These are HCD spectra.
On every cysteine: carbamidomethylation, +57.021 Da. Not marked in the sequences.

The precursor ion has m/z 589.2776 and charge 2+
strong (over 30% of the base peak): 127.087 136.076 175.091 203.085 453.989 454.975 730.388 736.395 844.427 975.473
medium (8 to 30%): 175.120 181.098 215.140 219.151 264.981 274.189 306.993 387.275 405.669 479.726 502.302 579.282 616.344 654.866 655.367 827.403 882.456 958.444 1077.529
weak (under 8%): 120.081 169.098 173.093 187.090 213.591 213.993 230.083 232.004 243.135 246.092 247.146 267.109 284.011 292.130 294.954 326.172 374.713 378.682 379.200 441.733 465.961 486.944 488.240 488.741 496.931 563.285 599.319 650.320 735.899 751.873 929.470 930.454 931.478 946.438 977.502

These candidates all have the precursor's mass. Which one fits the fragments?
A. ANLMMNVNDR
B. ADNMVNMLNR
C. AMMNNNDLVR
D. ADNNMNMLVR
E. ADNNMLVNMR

Answer C: AMMNNNDLVR.

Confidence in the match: 99%
Fragment annotation: 975.473 [y8]; 844.427 [y7]; 175.091 [a2]; 203.085 [b2]; 730.388 [y6]; 175.120 [y1]; 387.275 [y3]; 502.302 [y4]; 827.403 [y7-17]; 616.344 [y5]; 274.189 [y2]; 958.444 [y8-17]; 479.726 [y8-17^2+]; 488.741 [y8^2+ iso1]; 488.240 [y8^2+]; 246.092 [MN internal]; 599.319 [y5-17]